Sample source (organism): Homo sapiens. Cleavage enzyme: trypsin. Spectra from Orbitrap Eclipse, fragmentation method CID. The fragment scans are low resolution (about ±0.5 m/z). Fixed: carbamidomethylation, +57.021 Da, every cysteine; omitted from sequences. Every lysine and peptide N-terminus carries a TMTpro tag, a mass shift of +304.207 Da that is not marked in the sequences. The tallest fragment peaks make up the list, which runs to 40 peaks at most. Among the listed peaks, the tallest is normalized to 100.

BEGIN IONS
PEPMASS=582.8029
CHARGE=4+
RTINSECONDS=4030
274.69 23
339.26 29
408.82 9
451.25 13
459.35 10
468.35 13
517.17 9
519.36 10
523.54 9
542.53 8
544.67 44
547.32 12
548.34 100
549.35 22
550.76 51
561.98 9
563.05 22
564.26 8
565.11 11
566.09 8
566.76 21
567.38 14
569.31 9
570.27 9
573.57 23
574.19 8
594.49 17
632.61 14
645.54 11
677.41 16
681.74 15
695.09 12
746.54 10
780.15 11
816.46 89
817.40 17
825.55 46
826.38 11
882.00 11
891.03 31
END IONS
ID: LMHM[Oxidation]ADTIEEGTMPK
Confidence: 70%
Close rivals: LM[Oxidation]HMADTIEEGTMPK 20%; LMHMADTIEEGTM[Oxidation]PK 10%
The peaks do not settle the modification site.
Protein's organism: Homo sapiens
Precursor neutral mass: 2327.182 Da
Assignments, assuming the first: 274.69 is y2^2+, 451.25 is y1, 548.34 is y2, 681.74 is b9^2+, 746.54 is b10^2+, 816.46 is b12-18^2+, 825.55 is b12^2+